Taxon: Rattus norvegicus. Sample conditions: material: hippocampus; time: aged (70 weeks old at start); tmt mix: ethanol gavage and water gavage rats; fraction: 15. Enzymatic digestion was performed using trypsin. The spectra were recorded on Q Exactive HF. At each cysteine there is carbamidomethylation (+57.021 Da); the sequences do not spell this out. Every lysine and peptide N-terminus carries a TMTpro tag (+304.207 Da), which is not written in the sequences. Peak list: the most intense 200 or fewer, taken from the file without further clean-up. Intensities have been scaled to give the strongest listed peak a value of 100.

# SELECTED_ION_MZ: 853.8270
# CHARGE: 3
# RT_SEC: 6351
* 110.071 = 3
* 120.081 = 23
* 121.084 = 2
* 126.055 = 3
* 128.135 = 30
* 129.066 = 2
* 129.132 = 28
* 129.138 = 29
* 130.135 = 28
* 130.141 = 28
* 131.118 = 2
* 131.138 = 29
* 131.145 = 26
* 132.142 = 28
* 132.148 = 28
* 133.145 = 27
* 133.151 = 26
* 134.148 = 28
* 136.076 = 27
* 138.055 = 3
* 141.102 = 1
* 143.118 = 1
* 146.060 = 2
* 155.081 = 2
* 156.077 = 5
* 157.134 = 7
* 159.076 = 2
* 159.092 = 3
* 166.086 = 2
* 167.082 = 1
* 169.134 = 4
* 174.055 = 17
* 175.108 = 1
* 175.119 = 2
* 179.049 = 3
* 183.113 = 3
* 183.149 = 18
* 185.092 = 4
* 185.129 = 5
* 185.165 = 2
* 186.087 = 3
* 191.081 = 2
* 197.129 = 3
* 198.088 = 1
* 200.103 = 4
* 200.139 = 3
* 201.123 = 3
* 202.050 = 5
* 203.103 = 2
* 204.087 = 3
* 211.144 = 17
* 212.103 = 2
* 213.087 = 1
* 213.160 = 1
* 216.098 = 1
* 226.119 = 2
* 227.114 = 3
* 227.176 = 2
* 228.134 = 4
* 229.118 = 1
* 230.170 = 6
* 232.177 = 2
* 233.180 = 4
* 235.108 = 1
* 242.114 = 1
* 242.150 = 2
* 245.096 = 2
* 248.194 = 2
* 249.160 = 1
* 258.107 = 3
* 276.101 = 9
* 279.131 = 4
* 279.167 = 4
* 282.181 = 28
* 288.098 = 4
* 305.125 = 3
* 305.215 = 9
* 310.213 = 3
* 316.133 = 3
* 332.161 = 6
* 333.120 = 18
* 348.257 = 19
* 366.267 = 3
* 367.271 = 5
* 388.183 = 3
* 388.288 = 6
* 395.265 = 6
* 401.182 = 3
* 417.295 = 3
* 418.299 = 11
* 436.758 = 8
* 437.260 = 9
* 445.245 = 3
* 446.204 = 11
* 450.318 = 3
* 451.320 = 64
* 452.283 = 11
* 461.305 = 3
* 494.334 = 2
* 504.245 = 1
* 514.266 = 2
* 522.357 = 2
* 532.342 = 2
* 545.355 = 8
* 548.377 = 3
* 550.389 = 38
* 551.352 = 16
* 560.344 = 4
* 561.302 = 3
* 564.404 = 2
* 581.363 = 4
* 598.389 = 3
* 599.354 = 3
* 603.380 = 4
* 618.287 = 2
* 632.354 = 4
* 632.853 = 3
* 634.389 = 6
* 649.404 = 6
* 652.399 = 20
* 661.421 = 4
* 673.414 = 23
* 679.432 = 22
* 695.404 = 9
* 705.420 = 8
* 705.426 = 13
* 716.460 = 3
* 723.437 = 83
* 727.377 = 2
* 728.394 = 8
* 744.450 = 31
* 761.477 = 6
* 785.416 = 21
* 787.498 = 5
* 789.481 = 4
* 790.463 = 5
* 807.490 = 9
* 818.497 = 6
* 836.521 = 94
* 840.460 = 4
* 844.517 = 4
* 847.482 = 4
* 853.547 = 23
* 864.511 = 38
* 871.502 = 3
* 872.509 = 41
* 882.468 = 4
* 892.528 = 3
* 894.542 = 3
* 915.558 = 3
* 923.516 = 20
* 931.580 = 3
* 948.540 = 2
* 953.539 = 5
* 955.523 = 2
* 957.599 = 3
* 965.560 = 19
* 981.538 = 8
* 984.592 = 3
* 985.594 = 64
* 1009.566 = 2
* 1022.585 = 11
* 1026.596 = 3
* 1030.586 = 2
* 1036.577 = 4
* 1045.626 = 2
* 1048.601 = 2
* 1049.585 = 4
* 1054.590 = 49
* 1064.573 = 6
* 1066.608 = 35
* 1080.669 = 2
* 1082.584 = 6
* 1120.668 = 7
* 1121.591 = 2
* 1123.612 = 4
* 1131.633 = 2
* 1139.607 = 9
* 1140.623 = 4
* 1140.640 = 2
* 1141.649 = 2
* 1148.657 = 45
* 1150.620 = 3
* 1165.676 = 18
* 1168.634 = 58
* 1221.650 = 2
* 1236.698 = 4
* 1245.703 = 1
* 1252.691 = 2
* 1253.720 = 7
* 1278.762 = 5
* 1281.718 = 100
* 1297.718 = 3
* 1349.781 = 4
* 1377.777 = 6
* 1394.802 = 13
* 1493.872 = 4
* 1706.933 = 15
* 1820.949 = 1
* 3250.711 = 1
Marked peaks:
m/z 451.320: y1
m/z 550.389: y2
m/z 679.432: y3
m/z 807.490: y4
m/z 864.511: y5
m/z 965.560: y6
m/z 1066.608: y7
m/z 1165.676: y8
m/z 1278.762: y9
m/z 452.283: b1
m/z 551.352: b2
m/z 652.399: b3
m/z 723.437: b4
m/z 836.521: b5
m/z 1054.590: b6
m/z 1168.634: b7
m/z 1281.718: b8
m/z 1394.802: b9
m/z 1493.872: b10
m/z 661.421: y3-H2O
m/z 789.481: y4-H2O
m/z 790.463: y4-NH3
m/z 847.482: y5-NH3
m/z 948.540: y6-NH3
m/z 1048.601: y7-H2O
m/z 1049.585: y7-NH3
m/z 1148.657: y8-NH3
m/z 1706.933: y12-NH3
m/z 634.389: b3-H2O
m/z 705.426: b4-H2O
m/z 1036.577: b6-H2O
m/z 1150.620: b7-H2O
m/z 1377.777: b9-NH3
m/z 1026.596: a6
m/z 1140.640: a7
m/z 1253.720: a8
m/z 157.134: int(AI-CO)
m/z 159.076: int(TG)
m/z 175.108: int(TT-CO)
m/z 183.113: int(VT-H2O)
m/z 185.092: int(TT-H2O)
m/z 185.129: int(AI)
m/z 185.165: int(LV-CO)
m/z 186.087: int(GQ)
m/z 200.139: int(NL-CO)
m/z 201.123: int(VT)
m/z 203.103: int(TT)
m/z 213.160: int(LV)
m/z 227.176: int(LL)
m/z 228.134: int(NL)
m/z 229.118: int(EV)
m/z 258.107: int(QE)
m/z 305.125: int(W[+31.9898]N-CO)
m/z 332.161: int(IW[+31.9898])
m/z 333.120: int(W[+31.9898]N)
m/z 388.183: int(TTGQ)
m/z 446.204: int(IW[+31.9898]N)
m/z 504.245: int(TAIW[+31.9898])
m/z 120.081: imm. F
m/z 159.092: imm. W
m/z 305.215: intact tag
m/z 128.135: reporter
m/z 129.132: reporter
m/z 129.138: reporter
m/z 130.135: reporter
m/z 130.141: reporter
m/z 131.138: reporter
m/z 131.145: reporter
m/z 132.142: reporter
m/z 132.148: reporter
m/z 133.145: reporter
m/z 133.151: reporter
m/z 134.148: reporter
m/z 121.084: imm. F M+1
m/z 1141.649: a7 M+1
Candidates:
  FVTAIW[+31.9898]NLLVTTGQEVK: fairly high, 90%
Mods: dioxidation on W6
Molecular formula: C106[13C]14H193N23[15N]4O33
Bond coverage: 16 of 16
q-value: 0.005
Protein: Exportin-2 (Cse1l, A0ABK0L107)
Measured neutral mass: 2558.459 Da
Residues the ladder does not order: none